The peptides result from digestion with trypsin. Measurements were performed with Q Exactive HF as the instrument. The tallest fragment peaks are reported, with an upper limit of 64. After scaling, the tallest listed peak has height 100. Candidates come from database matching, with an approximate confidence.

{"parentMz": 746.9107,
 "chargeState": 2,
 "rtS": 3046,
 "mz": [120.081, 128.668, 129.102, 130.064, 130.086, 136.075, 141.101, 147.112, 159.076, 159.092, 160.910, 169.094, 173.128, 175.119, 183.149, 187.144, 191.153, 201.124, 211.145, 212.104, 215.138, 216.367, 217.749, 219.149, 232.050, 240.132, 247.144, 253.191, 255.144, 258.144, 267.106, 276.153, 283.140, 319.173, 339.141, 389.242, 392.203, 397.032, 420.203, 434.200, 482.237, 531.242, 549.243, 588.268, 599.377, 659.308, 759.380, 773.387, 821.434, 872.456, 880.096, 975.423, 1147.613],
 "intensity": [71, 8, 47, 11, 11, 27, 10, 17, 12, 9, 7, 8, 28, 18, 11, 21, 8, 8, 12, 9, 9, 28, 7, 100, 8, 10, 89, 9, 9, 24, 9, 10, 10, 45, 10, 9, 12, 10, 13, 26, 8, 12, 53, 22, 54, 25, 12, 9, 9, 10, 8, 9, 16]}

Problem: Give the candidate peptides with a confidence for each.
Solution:
* VFVPANHEPLLEK (99%)

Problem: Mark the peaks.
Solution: 147.112 is y1; 276.153 is y2; 389.242 is y3; 599.377 is y5; 1147.613 is y10; 247.144 is b2; 129.102 is y1-H2O; 130.086 is y1-NH3; 258.144 is y2-H2O; 219.149 is a2; 283.140 is PAN internal; 549.243 is PANHE internal; 120.081 is immonium F

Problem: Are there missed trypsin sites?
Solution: Count: 0.

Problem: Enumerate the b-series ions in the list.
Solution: b2.